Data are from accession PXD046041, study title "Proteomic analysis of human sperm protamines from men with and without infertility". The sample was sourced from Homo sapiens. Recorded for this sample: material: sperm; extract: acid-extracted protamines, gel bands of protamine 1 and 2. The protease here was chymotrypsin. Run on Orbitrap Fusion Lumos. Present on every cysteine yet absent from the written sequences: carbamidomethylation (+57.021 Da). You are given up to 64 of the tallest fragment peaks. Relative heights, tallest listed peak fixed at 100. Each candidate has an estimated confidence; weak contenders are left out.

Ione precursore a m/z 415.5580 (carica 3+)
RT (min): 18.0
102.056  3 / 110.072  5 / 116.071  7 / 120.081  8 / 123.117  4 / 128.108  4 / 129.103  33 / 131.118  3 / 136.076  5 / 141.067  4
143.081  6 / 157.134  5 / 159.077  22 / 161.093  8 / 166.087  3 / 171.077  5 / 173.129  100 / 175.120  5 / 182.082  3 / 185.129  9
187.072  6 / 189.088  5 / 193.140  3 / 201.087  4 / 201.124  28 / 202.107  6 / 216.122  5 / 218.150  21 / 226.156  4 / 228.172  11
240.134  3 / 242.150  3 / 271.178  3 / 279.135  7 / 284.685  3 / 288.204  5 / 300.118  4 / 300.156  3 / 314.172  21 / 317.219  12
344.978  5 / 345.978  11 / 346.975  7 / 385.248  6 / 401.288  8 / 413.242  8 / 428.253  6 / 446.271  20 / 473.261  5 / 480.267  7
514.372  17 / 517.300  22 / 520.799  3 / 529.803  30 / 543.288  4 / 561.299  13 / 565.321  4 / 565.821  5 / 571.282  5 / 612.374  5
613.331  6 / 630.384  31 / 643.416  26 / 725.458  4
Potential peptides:
#1 DAVRELDGRTL [0.99]
Precursor error: +0.1 ppm
Intensity explained: 19%
Source protein: Serine/arginine-rich splicing factor 3 (SRSF3, P84103)
Position in protein: 61-71
Protein's organism: Homo sapiens
Measured neutral mass: 1243.652 Da
Cleavage: one end was not made by the enzyme
Stretches of unproven order: R4-E5, G8-L11
Fragment ions: 102.056 (E immonium), 159.077 (a2), 187.072 (b2), 446.271 (y4), 480.267 (y8++), 520.799 (y9-H2O++), 529.803 (y9++), 543.288 (y5-H2O), 561.299 (y5), 565.321 (y10++), 565.821 (y10++ iso1), 571.282 (b5)